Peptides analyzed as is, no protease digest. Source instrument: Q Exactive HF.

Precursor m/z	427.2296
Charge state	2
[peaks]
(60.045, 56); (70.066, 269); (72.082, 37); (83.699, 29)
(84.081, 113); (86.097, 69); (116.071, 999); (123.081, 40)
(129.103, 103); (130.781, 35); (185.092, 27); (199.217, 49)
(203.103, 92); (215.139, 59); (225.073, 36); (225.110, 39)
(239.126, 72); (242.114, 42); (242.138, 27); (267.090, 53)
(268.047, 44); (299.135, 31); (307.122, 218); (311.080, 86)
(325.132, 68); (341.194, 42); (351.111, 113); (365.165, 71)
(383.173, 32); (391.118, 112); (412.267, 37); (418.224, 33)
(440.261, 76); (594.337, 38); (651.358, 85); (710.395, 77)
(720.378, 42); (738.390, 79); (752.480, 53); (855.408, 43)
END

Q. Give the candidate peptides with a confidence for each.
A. SPRVPGGSP
Posterior probability: 0.99

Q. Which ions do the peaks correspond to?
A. 116.071 [y1], 70.066 [P immonium], 203.103 [y2], 651.358 [b7], 738.390 [b8], 710.395 [a8], 440.261 [b4], 60.045 [a1], 341.194 [b3], 720.378 [b8-18], 242.114 [y3-18], 594.337 [b6], 412.267 [a4], 72.082 [V immonium], 418.224 [precursor-18(2+)], 299.135 [y4-18], 185.092 [b2]

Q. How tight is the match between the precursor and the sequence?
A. With a calculated m/z of 427.2300, the error comes to -0.8 ppm.

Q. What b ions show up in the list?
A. b2, b3, b4, b6, b7 and b8.